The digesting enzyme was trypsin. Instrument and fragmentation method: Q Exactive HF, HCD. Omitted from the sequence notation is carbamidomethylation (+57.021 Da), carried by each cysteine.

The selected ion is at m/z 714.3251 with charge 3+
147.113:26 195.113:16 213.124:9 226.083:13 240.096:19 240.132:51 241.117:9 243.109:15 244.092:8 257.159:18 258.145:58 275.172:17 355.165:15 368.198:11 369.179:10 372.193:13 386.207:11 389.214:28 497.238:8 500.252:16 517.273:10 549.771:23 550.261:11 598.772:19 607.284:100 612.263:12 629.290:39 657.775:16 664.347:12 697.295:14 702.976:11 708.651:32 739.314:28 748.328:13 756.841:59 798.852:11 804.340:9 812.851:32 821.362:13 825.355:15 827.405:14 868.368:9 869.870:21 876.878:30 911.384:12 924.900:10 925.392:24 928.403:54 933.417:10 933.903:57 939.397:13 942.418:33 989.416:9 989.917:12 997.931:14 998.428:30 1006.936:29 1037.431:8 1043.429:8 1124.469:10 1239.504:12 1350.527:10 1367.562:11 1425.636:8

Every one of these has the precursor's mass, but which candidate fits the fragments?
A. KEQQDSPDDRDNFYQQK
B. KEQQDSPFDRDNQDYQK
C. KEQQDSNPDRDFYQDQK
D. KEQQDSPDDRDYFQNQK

Answer D: KEQQDSPDDRDYFQNQK.

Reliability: 0.99
Identified fragments: 147.113 = y1+ | 275.172 = y2+ | 389.214 = y3+ | 195.113 = y3++ | 517.273 = y4+ | 664.347 = y5+ | 827.405 = y6+ | 549.771 = y8++ | 607.284 = y9++ | 1425.636 = y11+ | 756.841 = y12++ | 1006.936 = y16++ | 258.145 = b2+ | 386.207 = b3+ | 629.290 = b5+ | 928.403 = b8+ | 1043.429 = b9+ | 739.314 = b12++ | 812.851 = b13++ | 876.878 = b14++ | 933.903 = b15++ | 997.931 = b16++ | 500.252 = y4-NH3+ | 598.772 = y9-NH3++ | 748.328 = y12-NH3++ | 869.870 = y14-NH3++ | 933.417 = y15-H2O++ | 998.428 = y16-NH3++ | 240.132 = b2-H2O+ | 241.117 = b2-NH3+ | 369.179 = b3-NH3+ | 497.238 = b4-NH3+ | 612.263 = b5-NH3+ | 911.384 = b8-NH3+ | 804.340 = b13-NH3++ | 868.368 = b14-NH3++ | 924.900 = b15-H2O++ | 989.416 = b16-NH3++ | 708.651 = precursor-NH3+++ | 243.109 = int QN | 244.092 = int QD | 989.917 = b16-NH3++ isotope